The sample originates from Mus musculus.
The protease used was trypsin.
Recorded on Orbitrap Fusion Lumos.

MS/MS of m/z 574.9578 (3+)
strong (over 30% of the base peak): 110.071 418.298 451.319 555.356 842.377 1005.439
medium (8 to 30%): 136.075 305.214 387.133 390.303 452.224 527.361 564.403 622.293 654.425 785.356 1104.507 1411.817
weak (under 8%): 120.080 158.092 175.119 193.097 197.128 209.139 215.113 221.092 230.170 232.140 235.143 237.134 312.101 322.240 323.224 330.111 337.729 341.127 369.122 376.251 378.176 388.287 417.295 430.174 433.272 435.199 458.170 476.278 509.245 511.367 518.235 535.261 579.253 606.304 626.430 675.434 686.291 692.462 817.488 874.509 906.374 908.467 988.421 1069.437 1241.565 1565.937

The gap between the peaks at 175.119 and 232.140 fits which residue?
The match is glycine (G): gap 57.021, residue mass 57.021.

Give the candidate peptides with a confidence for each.
[+304.2071]-IHVYGYSM[+15.9949]GYGR (prob. 0.99)

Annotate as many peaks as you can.
ion	m/z
H immonium	110.071
Y immonium	136.075
y1-NH3	158.092
y1	175.119
YG-CO internal	193.097
HV-CO internal	209.139
y2-NH3	215.113
YG internal	221.092
y2	232.140
HV internal	237.134
intact tag	305.214
y3-NH3	378.176
a1	390.303
b1	418.298
y4-NH3	435.199
y4	452.224
a2	527.361
y5-CH4SO	535.261
b2	555.356
y6-CH4SO	622.293
a3	626.430
b3	654.425
y6	686.291
y7-CH4SO	785.356
b4	817.488
y8-CH4SO	842.377
b5	874.509
y8	906.374
y9-CH4SO	1005.439
y9	1069.437
y10-CH4SO	1104.507
y11-CH4SO	1241.565

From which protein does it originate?
14 kDa phosphohistidine phosphatase (Phpt1, Q9DAK9), residues 87 to 98.